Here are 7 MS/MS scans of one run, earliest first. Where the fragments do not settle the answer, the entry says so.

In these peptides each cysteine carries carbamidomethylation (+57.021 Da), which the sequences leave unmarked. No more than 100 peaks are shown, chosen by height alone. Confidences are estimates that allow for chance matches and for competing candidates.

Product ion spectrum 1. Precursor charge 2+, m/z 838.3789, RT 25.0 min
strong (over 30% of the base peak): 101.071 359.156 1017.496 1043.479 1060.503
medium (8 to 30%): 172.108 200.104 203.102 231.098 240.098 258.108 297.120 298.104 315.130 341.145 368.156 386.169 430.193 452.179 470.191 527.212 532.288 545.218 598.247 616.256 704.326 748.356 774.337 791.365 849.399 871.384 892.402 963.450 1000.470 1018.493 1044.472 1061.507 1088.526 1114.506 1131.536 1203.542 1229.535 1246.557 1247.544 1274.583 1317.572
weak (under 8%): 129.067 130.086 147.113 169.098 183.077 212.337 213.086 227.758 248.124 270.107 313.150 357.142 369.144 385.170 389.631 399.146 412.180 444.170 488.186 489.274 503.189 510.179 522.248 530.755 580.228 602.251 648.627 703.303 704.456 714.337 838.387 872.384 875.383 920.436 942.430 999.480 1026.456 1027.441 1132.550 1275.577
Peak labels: imm(Q) 101.071; y(1)-NH3 130.086; y(1) 147.113; internal AP 169.098; internal QA-CO 172.108; internal QA 200.104; a(2) 203.102; b(2)-H2O 213.086; b(2) 231.098; internal EQ-H2O 240.098; internal EQ 258.108; internal QAD 315.130; b(3)-H2O 341.145; b(3) 359.156; internal QADA 386.169; b(4)-H2O 412.180; b(4) 430.193; internal EQAD 444.170; b(5)-H2O 527.212; y(10) 2+ 530.755; y(4) 532.288; b(5) 545.218; b(6)-H2O 598.247; b(6) 616.256; y(6) 704.326; y(7)-NH3 774.337; y(7) 791.365; y(8)-NH3 875.383; y(9) 963.450; y(10)-NH3 1043.479; y(10) 1060.503; y(10) isotope 1061.507; y(11)-NH3 1114.506; y(11) 1131.536; y(12)-NH3 1229.535; y(12) 1246.557
Proposed peptides:
1) TEQADAPATSGDNNR[+0.9840]K (0.40)
2) TEQADAPATSGDNN[+0.9840]RK (0.30)
3) TEQADAPATSGDN[+0.9840]NRK (0.30)
Positional isomers that this scan does not fully resolve.

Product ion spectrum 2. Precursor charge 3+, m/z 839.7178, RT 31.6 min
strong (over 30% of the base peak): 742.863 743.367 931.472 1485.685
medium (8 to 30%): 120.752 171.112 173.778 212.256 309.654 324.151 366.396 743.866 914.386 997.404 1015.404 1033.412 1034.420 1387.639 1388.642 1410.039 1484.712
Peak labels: a(2) 171.112; y(13) 2+ 742.863; y(13) 2+ isotope 743.367; y(13) 2+ 2nd isotope 743.866; b(9)-H2O 914.386; y(8) 931.472; b(10)-H2O 1015.404; b(10) 1033.412; b(10) isotope 1034.420; y(12) 1387.639; y(12) isotope 1388.642; y(13) 1484.712
Proposed peptides:
1) TPTEN[+0.9840]GTTETPPEETPEKATEEK (0.60)

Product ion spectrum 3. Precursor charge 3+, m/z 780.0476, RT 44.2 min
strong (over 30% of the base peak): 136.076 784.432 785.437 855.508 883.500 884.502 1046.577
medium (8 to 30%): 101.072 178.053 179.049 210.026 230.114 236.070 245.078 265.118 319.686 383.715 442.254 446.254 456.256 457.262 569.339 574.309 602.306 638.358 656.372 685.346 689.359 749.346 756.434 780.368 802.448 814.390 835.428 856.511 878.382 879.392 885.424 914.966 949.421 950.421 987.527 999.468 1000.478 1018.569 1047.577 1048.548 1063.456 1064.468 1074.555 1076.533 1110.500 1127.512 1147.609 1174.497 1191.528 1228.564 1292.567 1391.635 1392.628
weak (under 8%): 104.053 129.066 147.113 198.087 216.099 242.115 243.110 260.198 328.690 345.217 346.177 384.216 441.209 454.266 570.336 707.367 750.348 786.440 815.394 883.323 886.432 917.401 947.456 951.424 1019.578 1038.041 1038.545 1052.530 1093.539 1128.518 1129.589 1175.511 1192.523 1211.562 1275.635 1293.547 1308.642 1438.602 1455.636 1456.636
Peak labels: imm(Q) 101.072; imm(M) 104.053; imm(Y) 136.076; y(1) 179.049; internal SQ-H2O 198.087; internal SQ 216.099; internal TQ 230.114; y(2) 236.070; internal QN 243.110; internal YT 265.118; b(6)-H2O 2+ 319.686; b(6) 2+ 328.690; b(7)-H2O 2+ 383.715; b(7)-H2O 2+ isotope 384.216; b(8) 2+ 442.254; b(4) 456.256; b(4) isotope 457.262; b(5) 569.339; b(10) 2+ 574.309; y(5) 602.306; b(6)-H2O 638.358; b(6) 656.372; y(6)-CH4SO 685.346; y(6) 749.346; y(6) isotope 750.348; a(7) 756.434; b(7) 784.432; b(7) isotope 785.437; b(7) 2nd isotope 786.440; y(7)-CH4SO 814.390; y(7)-CH4SO isotope 815.394; a(8) 855.508; a(8) isotope 856.511; y(7) 878.382; y(7) isotope 879.392; b(8) 883.500; b(8) isotope 884.502; y(8)-CH4SO 885.424; y(8)-CH4SO isotope 886.432; y(8) 949.421; y(8) isotope 950.421; y(8) 2nd isotope 951.424; y(9)-CH4SO 999.468; y(9)-CH4SO isotope 1000.478; y(9) 1063.456; y(9) isotope 1064.468; b(10)-H2O 1129.589; b(10) 1147.609; y(10)-NH3 1174.497; y(10)-NH3 isotope 1175.511; y(10) 1191.528; y(10) isotope 1192.523; y(11) 1292.567; y(12)-CH4SO 1391.635; y(12)-CH4SO isotope 1392.628; y(12)-NH3 1438.602; y(12) 1455.636; y(12) isotope 1456.636
Proposed peptides:
1) RIADISQVYTQNAEM[+15.9949]RPLGC (0.99)
Mods: oxidation on M15 | Error: +0.2 ppm | Share of listed intensity explained: 72% | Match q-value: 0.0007

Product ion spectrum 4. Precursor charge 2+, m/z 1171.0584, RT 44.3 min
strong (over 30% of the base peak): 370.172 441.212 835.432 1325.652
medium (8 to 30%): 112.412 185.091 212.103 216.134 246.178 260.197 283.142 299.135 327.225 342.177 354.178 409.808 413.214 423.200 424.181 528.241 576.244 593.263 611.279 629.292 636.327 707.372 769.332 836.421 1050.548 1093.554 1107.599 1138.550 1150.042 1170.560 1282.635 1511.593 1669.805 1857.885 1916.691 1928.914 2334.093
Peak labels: b(2) 185.091; y(2) 260.197; internal PNA 283.142; b(3) 299.135; a(4) 342.177; internal PNAA 354.178; b(4) 370.172; a(5) 413.214; b(5)-H2O 423.200; b(5)-NH3 424.181; b(5) 441.212; b(6) 528.241; b(7)-H2O 611.279; b(7) 629.292; y(8) 836.421; y(10) 1093.554; y(12) 1325.652
Proposed peptides:
1) SPNAASTSSNVTMTRGAAN[+0.9840]FDIK (0.75)
2) SPNAASTSSN[+0.9840]VTMTRGAANFDIK (0.15)

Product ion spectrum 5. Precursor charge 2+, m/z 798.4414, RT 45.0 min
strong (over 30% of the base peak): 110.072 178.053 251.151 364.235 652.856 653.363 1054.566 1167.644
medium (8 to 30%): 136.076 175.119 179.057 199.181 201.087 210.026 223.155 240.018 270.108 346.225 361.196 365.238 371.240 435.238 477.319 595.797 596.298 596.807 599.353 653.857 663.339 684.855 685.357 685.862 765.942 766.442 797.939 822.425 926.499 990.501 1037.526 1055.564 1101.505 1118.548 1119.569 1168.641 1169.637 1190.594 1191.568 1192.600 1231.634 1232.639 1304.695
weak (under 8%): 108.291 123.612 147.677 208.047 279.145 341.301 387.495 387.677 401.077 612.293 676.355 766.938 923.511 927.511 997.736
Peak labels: imm(H) 110.072; y(1) 175.119; a(2) 199.181; b(3)-H2O 346.225; b(3) 364.235; b(3) isotope 365.238; y(3)-CH4SO 371.240; y(3) 435.238; b(4) 477.319; y(5)-CH4SO 599.353; y(11)-CH4SO 2+ 652.856; y(11)-CH4SO 2+ isotope 653.363; y(5) 663.339; y(11)-NH3 2+ 676.355; y(11) 2+ 684.855; y(11) 2+ isotope 685.357; y(11) 2+ 2nd isotope 685.862; precursor-CH4SO 2+ 765.942; precursor-CH4SO 2+ isotope 766.442; precursor-CH4SO 2+ 2nd isotope 766.938; precursor 2+ 797.939; y(8)-CH4SO 926.499; y(8)-CH4SO isotope 927.511; y(8) 990.501; y(9)-CH4SO 1054.566; y(9)-CH4SO isotope 1055.564; y(9) 1118.548; y(10)-CH4SO 1167.644; y(10)-CH4SO isotope 1168.641; y(10)-CH4SO 2nd isotope 1169.637; y(10) 1231.634; y(10) isotope 1232.639
Proposed peptides:
1) LIHLQNNVLDIM[+15.9949]R selected as M+1 (0.99)
Mods: oxidation on M12 | Share of listed intensity explained: 57% | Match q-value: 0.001

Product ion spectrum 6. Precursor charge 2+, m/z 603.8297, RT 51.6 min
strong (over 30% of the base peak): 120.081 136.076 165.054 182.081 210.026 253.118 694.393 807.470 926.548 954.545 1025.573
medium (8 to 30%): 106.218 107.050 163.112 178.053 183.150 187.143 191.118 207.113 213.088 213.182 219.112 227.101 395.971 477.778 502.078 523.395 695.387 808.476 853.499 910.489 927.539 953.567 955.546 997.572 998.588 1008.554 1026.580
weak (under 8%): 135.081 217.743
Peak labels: imm(F) 120.081; imm(Y) 136.076; y(1) 182.081; internal FA-CO 191.118; internal FA 219.112; internal PE 227.101; y(2) 253.118; b(8) 2+ 477.778; b(6) 694.393; b(7) 807.470; b(7) isotope 808.476; a(8) 926.548; b(8) 954.545; b(8) isotope 955.546; y(8) 1008.554; b(9) 1025.573; b(9) isotope 1026.580
Proposed peptides:
1) TPLRPELFAY (0.99)
Mods: none | Error: +0.3 ppm | Share of listed intensity explained: 66% | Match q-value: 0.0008

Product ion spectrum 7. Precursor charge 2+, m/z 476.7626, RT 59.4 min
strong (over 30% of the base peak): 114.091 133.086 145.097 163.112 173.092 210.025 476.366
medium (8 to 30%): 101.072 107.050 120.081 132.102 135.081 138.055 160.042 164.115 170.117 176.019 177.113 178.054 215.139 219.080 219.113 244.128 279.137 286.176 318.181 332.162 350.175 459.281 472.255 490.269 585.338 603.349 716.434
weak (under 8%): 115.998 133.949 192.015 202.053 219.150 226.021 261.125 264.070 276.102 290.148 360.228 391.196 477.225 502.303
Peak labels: y(1)-H2O 114.091; imm(F) 120.081; y(1) 132.102; a(2) 145.097; b(2) 173.092; y(2)-CH4SO 215.139; b(3) 244.128; y(2)-H2O 261.125; y(2) 279.137; y(3)-CH4SO 286.176; internal AAF 290.148; internal AFV 318.181; y(3)-H2O 332.162; y(3) 350.175; internal FVL 360.228; b(4) 391.196; b(5)-H2O 472.255; b(5) 490.269; b(6)-H2O 585.338; b(6) 603.349; y(7)-CH4SO 716.434
Proposed peptides:
1) TAAFVLAM[+15.9949]L (0.99)
Mods: oxidation on M8 | Error: +0.7 ppm | Share of listed intensity explained: 43% | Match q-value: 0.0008

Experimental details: The proteins were cleaved with trypsin. Data were collected with HCD fragmentation on Q Exactive.